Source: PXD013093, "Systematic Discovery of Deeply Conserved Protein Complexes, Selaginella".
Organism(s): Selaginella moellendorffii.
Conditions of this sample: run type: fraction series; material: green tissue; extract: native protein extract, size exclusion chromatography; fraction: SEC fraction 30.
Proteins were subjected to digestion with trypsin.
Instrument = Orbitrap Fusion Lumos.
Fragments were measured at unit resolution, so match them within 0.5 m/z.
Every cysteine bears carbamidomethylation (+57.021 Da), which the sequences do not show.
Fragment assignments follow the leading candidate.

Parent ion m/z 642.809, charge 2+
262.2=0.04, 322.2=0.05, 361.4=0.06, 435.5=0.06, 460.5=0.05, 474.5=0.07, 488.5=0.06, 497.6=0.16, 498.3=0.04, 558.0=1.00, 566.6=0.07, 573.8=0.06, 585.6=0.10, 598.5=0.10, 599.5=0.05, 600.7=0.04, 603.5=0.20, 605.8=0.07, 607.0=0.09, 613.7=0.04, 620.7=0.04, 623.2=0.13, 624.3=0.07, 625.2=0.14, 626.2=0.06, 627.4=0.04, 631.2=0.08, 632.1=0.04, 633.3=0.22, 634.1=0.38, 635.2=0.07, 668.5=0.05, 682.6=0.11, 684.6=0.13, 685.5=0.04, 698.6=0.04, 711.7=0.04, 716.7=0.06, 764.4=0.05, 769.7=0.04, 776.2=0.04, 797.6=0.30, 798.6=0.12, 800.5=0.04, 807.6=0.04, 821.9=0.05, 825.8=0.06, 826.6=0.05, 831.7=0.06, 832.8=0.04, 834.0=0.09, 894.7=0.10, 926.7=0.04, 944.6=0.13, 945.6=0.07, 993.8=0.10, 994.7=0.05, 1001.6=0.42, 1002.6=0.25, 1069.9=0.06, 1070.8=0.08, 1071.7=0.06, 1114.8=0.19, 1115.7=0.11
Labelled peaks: 682.6 [y6]; 797.6 [y7 +D]; 944.6 [y8 +F]; 1001.6 [y9 +G]; 1114.8 [y10 +L]; 558.0 [y10++]; 488.5 [b5]; 603.5 [b6 +D]; 598.5 [y11-H2O++]; 585.6 [b6-H2O]; 460.5 [a5]; 634.1 [parent-H2O++]; 798.6 [y7 iso1]; 945.6 [y8 iso1]; 1002.6 [y9 iso1]; 1115.7 [y10 iso1]
Candidate: AVLGFDGDDTFK
Conf.: 0.99
Next best: none close
Modifications: none; Measured neutral mass: 1283.603 Da; Residues whose order the peaks leave open: A1-V2, G7-K12